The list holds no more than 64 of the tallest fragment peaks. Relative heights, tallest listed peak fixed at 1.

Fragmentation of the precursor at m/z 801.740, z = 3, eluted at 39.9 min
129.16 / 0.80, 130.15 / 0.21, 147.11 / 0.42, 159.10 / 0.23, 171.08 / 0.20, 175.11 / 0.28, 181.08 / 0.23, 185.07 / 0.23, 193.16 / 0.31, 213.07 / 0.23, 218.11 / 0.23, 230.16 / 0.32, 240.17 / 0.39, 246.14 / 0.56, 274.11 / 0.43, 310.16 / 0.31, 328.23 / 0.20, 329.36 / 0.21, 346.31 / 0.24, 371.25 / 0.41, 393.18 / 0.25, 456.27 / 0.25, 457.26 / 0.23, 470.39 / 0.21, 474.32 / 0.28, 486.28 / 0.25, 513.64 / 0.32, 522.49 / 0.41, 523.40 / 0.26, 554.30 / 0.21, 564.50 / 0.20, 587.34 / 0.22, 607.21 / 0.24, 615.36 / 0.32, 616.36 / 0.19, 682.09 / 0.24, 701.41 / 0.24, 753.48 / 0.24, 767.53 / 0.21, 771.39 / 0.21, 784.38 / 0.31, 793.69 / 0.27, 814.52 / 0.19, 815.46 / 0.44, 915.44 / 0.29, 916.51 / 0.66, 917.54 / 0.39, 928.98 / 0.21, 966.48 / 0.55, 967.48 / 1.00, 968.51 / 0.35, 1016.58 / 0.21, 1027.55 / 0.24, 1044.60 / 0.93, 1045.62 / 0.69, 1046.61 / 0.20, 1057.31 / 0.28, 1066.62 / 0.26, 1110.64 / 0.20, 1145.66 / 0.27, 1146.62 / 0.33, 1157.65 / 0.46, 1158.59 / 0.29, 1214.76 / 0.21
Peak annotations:
  147.11 y1 +K
  218.11 y2 +A
  346.31 y3 +Q
  474.32 y4 +Q
  587.34 y5 +L
  701.41 y6 +N
  815.46 y7 +N
  916.51 y8 +T
  1044.60 y9 +Q
  1145.66 y10 +T
  274.11 b2 +(+57.02)-SE
  814.52 b7
  915.44 b8 +T
  1157.65 b10 +EL
  129.16 y1-H2O
  328.23 y3-H2O
  456.27 y4-H2O
  564.50 y10-H2O²⁺
  246.14 a2
  1027.55 y9-NH3 or b9-NH3
  917.54 y8+i
  1045.62 y9+i
  1158.59 b10+i
Peptide: (+57.02)-SEAVDRVTELTTQTNNLQQAK - 0.40; SE(+57.02)AVDRVTELTTQTNNLQQAK - 0.25
Observed mass: 2402.198 Da

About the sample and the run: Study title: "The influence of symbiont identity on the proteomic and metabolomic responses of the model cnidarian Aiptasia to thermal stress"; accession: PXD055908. Taxon: Exaiptasia diaphana. Recorded for this sample: material: host tissue fraction (symbionts removed). The protease used was trypsin. Acquisition: HCD on Orbitrap Fusion Lumos. The fragment scans are low resolution (about ±0.5 m/z).